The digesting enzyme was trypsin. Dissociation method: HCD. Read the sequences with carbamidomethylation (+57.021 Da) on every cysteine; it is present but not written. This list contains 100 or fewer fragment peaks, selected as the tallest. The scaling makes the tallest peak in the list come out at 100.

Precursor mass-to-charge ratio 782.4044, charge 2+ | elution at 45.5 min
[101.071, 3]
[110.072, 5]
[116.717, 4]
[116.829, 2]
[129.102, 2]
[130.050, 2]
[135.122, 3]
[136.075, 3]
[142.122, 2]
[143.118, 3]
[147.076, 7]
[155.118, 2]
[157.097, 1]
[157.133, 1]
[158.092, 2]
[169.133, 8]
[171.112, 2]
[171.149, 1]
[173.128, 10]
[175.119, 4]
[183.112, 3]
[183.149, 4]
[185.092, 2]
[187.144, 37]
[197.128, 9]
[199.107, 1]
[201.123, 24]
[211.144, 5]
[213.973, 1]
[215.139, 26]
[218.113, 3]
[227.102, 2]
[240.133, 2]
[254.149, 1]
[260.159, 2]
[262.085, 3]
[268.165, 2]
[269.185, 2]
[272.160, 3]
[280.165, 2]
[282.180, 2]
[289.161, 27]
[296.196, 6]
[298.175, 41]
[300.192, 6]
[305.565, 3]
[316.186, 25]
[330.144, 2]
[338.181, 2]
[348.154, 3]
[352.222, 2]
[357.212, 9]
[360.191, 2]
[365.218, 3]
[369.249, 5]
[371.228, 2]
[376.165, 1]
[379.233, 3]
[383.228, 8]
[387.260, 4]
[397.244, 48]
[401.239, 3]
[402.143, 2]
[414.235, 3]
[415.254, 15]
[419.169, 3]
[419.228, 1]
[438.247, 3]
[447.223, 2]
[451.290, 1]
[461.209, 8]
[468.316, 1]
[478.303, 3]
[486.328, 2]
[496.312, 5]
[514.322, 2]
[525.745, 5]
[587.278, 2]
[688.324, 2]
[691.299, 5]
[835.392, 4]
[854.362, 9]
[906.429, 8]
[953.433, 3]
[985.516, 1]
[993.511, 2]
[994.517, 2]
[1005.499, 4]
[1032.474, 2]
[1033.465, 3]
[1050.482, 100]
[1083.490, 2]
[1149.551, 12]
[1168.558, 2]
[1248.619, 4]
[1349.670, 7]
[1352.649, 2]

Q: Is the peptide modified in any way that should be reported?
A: No, there is none to report.

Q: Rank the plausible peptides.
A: TITVVPVYTEGDGGR (secure, 99%)

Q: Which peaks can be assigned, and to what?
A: y10 at 1050.482, b4-H2O at 397.244, b3-H2O at 298.175, a2 at 187.144, y3 at 289.161, b2 at 215.139, b3 at 316.186, internal TV at 201.123, b4 at 415.254, y11 at 1149.551, internal TV-CO at 173.128, y8 at 854.362, b2-H2O at 197.128, y5 at 461.209, y13 at 1349.670, internal TVV at 300.192, internal VVP at 296.196, b5-H2O at 496.312, y10^2+ at 525.745, y7 at 691.299, y1 at 175.119, a4 at 387.260, y12 at 1248.619, internal TV-H2O at 183.112, y10-NH3 at 1033.465, Y immonium at 136.075, y9 at 953.433, y8-NH3^2+ at 419.169, internal TVV-H2O at 282.180, b5 at 514.322, y10-H2O at 1032.474, internal PVY at 360.191, a5 at 486.328, y1-NH3 at 158.092

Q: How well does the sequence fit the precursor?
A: Against the calculated m/z of 782.4043, the error is +0.1 ppm.